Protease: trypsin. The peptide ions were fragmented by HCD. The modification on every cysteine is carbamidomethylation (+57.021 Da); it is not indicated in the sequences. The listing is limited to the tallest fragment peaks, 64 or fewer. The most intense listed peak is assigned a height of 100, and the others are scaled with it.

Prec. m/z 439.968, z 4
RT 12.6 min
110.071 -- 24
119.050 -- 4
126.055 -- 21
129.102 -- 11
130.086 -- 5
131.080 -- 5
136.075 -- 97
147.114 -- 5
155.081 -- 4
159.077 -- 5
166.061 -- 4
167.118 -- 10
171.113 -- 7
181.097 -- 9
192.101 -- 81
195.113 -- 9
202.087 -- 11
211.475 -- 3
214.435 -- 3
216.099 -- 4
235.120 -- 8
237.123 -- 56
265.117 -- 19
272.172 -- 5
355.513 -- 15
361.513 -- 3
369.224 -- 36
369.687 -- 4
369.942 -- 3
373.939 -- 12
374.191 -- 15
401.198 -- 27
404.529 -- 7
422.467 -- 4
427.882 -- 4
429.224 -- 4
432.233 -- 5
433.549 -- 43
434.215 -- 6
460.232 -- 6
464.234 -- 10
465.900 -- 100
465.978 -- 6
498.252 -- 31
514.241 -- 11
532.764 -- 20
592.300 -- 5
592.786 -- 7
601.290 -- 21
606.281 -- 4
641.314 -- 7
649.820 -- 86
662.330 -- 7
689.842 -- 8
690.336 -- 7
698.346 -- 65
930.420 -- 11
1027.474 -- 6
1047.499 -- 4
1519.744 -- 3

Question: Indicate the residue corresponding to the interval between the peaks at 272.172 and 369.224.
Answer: Measured gap 97.052 versus residue mass 97.053: a match to proline (P).

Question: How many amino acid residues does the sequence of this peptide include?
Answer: Its length is 15 residues.

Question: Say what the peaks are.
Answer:
465.900	y12 3+
136.075	imm. Y
649.820	y11 2+
698.346	y12 2+
237.123	a2
433.549	y11 3+
369.224	y3
498.252	y13 3+
401.198	y10 3+
110.071	imm. H
601.290	y10 2+
532.764	y9 2+
265.117	b2
374.191	y13 4+ isotope
355.513	y9 3+
373.939	y13 4+
464.234	y8 2+
167.118	internal-PP-CO
195.113	internal-PP
235.120	internal-PH
641.314	y11-NH3 2+
592.786	y10-NH3 2+
272.172	y2
429.224	internal-PPPH
1047.499	y9-NH3

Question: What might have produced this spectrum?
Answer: YTPPPHHSGREEPRP 99%